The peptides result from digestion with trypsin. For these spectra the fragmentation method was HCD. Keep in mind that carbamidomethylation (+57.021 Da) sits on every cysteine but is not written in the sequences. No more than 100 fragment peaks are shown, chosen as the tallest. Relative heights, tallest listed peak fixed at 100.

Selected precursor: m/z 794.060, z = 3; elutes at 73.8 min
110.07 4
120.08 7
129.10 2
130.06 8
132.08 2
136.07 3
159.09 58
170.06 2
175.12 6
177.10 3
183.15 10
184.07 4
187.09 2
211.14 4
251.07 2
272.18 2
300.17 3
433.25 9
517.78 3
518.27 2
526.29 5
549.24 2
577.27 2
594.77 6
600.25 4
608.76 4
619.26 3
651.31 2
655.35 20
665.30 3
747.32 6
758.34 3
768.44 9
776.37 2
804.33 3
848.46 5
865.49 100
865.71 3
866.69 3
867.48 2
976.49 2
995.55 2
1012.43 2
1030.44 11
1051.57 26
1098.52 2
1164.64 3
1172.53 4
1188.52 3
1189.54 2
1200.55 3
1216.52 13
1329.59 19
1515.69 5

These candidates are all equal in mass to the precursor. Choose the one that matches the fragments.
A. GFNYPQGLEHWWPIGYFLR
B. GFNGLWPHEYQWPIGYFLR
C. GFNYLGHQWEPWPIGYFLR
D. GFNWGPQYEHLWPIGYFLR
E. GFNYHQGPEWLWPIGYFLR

E
The matched b and y ions number 11 for A, 11 for B, 11 for C, 14 for D and 18 for E.

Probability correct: 99%
Fragment assignments: y1 (175.12) | y5 (655.35) | y6 (768.44) | y7 (865.49) | y7^2 (433.25) | y8 (1051.57) | y8^2 (526.29) | y9 (1164.64) | b5 (619.26) | b6 (747.32) | b7 (804.33) | b9 (1030.44) | b10 (1216.52) | b10^2 (608.76) | b11 (1329.59) | b11^2 (665.30) | b12 (1515.69) | b12^2 (758.34) | y7-NH3 (848.46) | y8-NH3^2 (517.78) | b2-H2O (187.09) | b9-H2O (1012.43) | b10-NH3^2 (600.25) | a2 (177.10) | a10 (1188.52) | int(PI-CO) (183.15) | int(PI) (211.14) | int(WL-CO) (272.18) | int(WL) (300.17) | imm. H (110.07) | imm. F (120.08) | imm. Y (136.07) | imm. W (159.09)